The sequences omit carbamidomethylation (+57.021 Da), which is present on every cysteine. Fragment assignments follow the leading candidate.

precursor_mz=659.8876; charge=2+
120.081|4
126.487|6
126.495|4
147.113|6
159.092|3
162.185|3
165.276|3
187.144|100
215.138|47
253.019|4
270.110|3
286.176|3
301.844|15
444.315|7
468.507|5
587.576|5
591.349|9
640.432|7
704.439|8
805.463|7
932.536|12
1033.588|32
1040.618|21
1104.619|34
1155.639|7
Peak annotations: y1 +K 147.11 | y4 +ALL 444.32 | y5 +M(ox) 591.35 | y6 +L 704.44 | y8 +DI 932.54 | y9 +T 1033.59 | y10 +A 1104.62 | b2 +TL 215.14 | b3 +A 286.18 | y6-64 640.43 | a2 187.14
Candidates, best first:
1. TLATDILM(ox)ALLK (0.99)
Mods: oxidation on M8
Elemental formula: C59H107N13O18S
Error: +2.2 ppm
Backbone bonds with an ion: 7 of 11
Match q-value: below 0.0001

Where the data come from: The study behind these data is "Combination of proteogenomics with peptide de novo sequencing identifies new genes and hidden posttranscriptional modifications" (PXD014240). Taxon: Sordaria macrospora. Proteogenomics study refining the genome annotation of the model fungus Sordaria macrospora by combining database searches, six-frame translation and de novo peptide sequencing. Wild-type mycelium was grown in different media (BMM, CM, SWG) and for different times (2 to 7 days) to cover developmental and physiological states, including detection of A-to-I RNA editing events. Conditions of this sample: strain: R19027 (wild type); genotype: wild type; genome: PRJNA391581; material: mycelium; time: 7 days; medium: BMM liquid medium; method: trypsin digestion, pH 8. Protease used: trypsin.